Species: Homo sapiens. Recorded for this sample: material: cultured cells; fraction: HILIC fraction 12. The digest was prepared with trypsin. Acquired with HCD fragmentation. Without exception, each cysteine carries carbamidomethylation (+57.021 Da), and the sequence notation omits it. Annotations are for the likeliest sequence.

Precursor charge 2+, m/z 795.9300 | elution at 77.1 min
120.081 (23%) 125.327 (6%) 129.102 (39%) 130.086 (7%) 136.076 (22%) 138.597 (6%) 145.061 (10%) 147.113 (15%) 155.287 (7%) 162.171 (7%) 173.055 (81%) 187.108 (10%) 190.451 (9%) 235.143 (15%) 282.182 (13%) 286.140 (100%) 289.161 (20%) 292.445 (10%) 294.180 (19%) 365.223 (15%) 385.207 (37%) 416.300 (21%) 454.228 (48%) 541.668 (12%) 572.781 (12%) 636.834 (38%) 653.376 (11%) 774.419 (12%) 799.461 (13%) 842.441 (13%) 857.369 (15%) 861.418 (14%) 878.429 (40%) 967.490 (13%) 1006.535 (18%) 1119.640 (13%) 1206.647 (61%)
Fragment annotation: 286.140 b(2), 173.055 b(1), 1206.647 y(10), 454.228 b(4)-H2O, 878.429 y(7), 129.102 y(1)-H2O, 385.207 b(3), 120.081 immonium F, 294.180 y(2), 1006.535 y(8), 147.113 y(1), 861.418 y(7)-NH3, 187.108 VS internal, 145.061 a(1), 130.086 y(1)-NH3
Possible identities:
1. [+43.0058]-ELVSLKQEQQAFK: near certain, 99%
Modified residues: carbamylation on the N-terminus | Precursor mass error: +2.6 ppm | Bond coverage: 7 of 12 | Source protein: Cytoskeleton-associated protein 4 (CKAP4, Q07065) | Organism: Homo sapiens | Precursor neutral mass: 1589.845 Da